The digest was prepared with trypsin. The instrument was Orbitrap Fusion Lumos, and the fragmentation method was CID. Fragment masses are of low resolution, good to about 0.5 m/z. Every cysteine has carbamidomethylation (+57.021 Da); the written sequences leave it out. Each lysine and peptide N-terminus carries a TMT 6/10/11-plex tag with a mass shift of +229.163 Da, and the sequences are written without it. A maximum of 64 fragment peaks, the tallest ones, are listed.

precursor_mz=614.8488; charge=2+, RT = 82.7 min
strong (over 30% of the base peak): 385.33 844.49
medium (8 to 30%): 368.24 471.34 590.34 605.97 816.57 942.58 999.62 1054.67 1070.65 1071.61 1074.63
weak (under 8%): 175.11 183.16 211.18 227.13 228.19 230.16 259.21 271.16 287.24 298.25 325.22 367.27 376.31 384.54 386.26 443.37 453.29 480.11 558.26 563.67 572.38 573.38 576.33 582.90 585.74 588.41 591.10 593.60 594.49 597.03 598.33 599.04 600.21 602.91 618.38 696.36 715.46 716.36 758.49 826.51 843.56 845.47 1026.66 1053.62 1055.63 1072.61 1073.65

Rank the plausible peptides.
GPSFPEPLR, 0.99

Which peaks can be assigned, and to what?
175.11 → y1
287.24 → b1
368.24 → y3-NH3
385.33 → y3
386.26 → y3 isotope
471.34 → b3
590.34 → a4
605.97 → p-H2O++
618.38 → b4
715.46 → b5
758.49 → y6
816.57 → a6
844.49 → b6
942.58 → y8
1026.66 → a8
1054.67 → b8
1055.63 → b8 isotope

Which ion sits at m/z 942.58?
The ion at m/z 942.58 is y8, corresponding to the last 8 residues (PSFPEPLR), charge 1+.

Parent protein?
Uroporphyrinogen decarboxylase (UROD, P06132), residues 105 to 113.